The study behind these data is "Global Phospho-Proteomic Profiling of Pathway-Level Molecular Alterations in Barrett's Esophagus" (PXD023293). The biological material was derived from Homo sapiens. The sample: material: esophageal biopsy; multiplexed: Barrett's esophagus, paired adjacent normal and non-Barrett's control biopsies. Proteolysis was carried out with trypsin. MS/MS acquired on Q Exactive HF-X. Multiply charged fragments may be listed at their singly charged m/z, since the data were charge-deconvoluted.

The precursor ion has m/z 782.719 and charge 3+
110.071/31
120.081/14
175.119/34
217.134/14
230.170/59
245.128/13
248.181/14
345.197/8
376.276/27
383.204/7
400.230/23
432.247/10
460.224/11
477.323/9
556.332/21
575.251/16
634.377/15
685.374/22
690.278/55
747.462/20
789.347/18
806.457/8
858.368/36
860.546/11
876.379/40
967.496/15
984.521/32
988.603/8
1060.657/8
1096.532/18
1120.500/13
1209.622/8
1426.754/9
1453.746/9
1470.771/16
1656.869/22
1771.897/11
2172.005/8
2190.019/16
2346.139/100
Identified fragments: imm. F 120.081, y1 175.119, int. PF-CO 217.134, whole tag 230.170, int. PF 245.128, b1 345.197, y3-NH3 383.204, y3 400.230, b2 460.224, y4 556.332, b3 575.251, y5 685.374, b4 690.278, b5 789.347, b6-H2O 858.368, b6 876.379, y8-NH3 967.496, y8 984.521, y9-NH3 1096.532, b8 1120.500, y10-NH3 1209.622, y12-NH3 1453.746, y12 1470.771, y14 1656.869, y15 1771.897, p 2346.139
Shortlist:
1. (tmt)-DDDDVSPFLEGLEERPQR - very high, 99%
Modifications: a TMT 6/10/11-plex tag on the N-terminus
Elemental formula: C97[13C]4H157N26[15N]O37
Explained intensity: 77%
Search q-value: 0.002
Taxon: Homo sapiens
Precursor neutral mass: 2345.135 Da
Peptide ends: one end was not made by the enzyme
Residues whose order the peaks leave open: P7-F8, L9-E10, G11-E13, P16-Q17